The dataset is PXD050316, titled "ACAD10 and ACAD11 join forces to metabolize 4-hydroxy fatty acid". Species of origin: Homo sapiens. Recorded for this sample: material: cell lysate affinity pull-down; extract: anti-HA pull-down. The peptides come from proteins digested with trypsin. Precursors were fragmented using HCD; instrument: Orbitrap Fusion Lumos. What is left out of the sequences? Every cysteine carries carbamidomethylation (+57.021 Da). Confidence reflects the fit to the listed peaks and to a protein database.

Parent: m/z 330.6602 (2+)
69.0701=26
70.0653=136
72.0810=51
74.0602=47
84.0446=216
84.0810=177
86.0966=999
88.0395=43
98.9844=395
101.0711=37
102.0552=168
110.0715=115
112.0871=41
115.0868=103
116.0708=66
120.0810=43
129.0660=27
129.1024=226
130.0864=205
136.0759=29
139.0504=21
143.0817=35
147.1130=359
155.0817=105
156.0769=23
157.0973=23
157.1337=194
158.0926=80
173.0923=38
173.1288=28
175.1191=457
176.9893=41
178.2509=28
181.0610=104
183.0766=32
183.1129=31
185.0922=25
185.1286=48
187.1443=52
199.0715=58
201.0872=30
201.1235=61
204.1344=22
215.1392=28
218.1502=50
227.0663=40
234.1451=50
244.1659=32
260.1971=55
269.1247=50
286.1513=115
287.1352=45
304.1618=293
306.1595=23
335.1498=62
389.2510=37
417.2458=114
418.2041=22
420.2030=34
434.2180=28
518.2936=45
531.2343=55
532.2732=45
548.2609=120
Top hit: unidentified
Measured neutral mass: 659.306 Da